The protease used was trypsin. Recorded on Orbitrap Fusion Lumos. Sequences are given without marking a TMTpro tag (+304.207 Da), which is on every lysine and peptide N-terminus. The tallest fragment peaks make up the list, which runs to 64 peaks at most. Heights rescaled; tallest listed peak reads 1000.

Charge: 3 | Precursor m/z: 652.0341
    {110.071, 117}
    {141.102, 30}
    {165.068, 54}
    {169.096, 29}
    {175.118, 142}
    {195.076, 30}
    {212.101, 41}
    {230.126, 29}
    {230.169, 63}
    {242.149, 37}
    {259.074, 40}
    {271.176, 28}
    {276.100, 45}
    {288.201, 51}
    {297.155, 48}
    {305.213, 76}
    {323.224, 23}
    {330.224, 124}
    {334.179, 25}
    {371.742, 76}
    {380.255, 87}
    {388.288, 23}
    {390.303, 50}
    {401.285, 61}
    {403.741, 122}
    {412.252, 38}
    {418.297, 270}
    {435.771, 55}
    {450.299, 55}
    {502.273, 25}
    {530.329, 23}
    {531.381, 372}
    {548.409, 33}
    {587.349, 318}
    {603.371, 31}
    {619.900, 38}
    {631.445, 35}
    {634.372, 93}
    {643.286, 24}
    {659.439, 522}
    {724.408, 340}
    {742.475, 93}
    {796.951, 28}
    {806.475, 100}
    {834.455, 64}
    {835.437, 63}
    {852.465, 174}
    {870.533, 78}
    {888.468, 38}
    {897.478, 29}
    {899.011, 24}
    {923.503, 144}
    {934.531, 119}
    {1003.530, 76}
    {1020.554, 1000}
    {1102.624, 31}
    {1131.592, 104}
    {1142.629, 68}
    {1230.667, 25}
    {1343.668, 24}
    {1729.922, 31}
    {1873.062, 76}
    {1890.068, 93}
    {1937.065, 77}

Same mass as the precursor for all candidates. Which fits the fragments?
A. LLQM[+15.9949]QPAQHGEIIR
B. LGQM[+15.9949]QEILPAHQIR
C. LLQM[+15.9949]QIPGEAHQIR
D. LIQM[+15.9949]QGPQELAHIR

Answer: A
The number of matched b and y ions is 15 for A, 4 for B, 8 for C and 8 for D.

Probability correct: 0.99
Assigned peaks: 110.071 is immonium H; 141.102 is internal PA-CO; 169.096 is internal PA; 175.118 is y1; 242.149 is internal LQ; 271.176 is y2-NH3; 276.100 is internal QM[+15.9949]; 288.201 is y2; 297.155 is internal QPA; 305.213 is cleaved tag; 390.303 is a1; 401.285 is y3; 418.297 is b1; 502.273 is y9-NH3++; 530.329 is y4; 531.381 is b2; 587.349 is y5; 631.445 is a3; 659.439 is b3; 724.408 is y6; 742.475 is b4-CH4SO; 806.475 is b4; 834.455 is y7-H2O; 835.437 is y7-NH3; 852.465 is y7; 870.533 is b5-CH4SO; 923.503 is y8; 934.531 is b5; 1003.530 is y9-NH3; 1020.554 is y9; 1102.624 is b7; 1131.592 is y10-NH3